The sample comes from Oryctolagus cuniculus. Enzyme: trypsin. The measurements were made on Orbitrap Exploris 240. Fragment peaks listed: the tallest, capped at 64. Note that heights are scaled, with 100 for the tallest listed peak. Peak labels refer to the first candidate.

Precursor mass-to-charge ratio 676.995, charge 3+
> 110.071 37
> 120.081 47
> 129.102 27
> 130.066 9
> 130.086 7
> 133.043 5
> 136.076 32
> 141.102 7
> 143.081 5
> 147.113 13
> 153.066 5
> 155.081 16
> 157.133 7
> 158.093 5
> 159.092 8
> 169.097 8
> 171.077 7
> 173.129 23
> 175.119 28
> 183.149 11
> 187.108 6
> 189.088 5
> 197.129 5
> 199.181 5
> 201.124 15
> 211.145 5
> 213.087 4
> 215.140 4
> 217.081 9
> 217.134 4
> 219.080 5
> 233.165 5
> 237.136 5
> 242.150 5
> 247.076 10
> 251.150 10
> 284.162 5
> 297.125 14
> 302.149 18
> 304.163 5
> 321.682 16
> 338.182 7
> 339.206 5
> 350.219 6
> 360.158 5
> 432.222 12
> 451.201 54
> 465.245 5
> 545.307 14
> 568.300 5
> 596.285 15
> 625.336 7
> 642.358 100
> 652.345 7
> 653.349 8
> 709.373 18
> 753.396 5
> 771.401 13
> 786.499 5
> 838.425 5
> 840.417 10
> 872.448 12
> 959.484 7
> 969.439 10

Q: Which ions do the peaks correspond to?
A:
| m/z | ion |
|---|---|
| 642.358 | y5 |
| 110.071 | imm(H) |
| 175.119 | y1 |
| 709.373 | b6 |
| 321.682 | y5++ |
| 596.285 | b5 |
| 545.307 | y4 |
| 771.401 | y6 |
| 432.222 | y3 |
| 872.448 | y7 |
| 183.149 | internal PL-CO |
| 251.150 | internal HL |
| 840.417 | b7 |
| 247.076 | b2 |
| 171.077 | internal TS-H2O |
| 625.336 | y5-NH3 |
| 959.484 | y8 |
| 350.219 | internal IVH |
| 753.396 | y6-H2O |
| 465.245 | internal DIVH |
| 189.088 | internal TS |
| 211.145 | internal PL |
| 158.093 | y1-NH3 |
| 360.158 | b3 |
| 242.150 | internal LQ |
| 339.206 | internal PLQ |
| 304.163 | y2 |
| 219.080 | a2 |
| 237.136 | internal VH |

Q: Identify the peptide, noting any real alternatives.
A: MDIVHLMETSTEPLQER (confidence 99%)

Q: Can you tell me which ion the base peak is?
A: It is y5 at m/z 642.358: the last 5 residues (PLQER), charge 1+.

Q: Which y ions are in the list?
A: y1, y2, y3, y4, y5, y6, y7 and y8.

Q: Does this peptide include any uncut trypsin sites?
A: No site was missed.